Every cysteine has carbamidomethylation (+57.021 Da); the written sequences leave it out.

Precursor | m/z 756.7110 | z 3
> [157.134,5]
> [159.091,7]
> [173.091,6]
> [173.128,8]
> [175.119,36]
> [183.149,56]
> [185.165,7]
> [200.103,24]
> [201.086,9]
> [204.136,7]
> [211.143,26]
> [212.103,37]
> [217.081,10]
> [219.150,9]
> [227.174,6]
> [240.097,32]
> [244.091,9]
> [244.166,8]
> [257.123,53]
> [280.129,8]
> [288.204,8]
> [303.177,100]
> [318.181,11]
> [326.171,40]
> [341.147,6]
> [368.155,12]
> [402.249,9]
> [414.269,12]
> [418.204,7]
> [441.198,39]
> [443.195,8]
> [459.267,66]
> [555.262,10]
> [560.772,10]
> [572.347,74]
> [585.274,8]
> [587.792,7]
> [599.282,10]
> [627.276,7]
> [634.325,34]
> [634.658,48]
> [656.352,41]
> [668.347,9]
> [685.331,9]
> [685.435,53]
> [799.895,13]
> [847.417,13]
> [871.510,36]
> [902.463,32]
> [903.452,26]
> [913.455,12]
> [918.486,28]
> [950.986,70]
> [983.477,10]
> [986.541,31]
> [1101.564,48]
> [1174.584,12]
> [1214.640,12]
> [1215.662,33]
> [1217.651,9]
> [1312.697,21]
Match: (-17.03)-QGAQPPNEFVALDHLLHDQR
Estimated confidence: confident
Error: +1.3 ppm | Matched intensity: 32% | Backbone bonds with an ion: 9 of 19 | Protein: Xaa-Pro aminopeptidase (pepP, Q9HTW6) | Location: 154-173 | Observed mass: 2267.111 Da | Order taken from the database: Q1-A3, P6-D13, H14-L15
Peaks accounted for: y(2) (303.177), y(16)^2 (950.986), internal GAQ (257.123), a(3) (212.103), y(1) (175.119), y(15)^2 (902.463), b(3) (240.097), y(7) (918.486), b(4) (368.155), internal FVA (318.181), y(4) (555.262), b(18)^2 (983.477), y(5) (668.347), y(3) (418.204), internal PNE (341.147)

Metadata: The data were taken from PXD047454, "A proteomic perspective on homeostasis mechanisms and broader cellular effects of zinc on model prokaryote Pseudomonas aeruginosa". Sample: Pseudomonas aeruginosa PAO1. Recorded for this sample: material: cells; medium: M9 minimal medium; time: 16 h (mid-log phase). Peptides were generated by digestion with trypsin. The instrument was Q Exactive.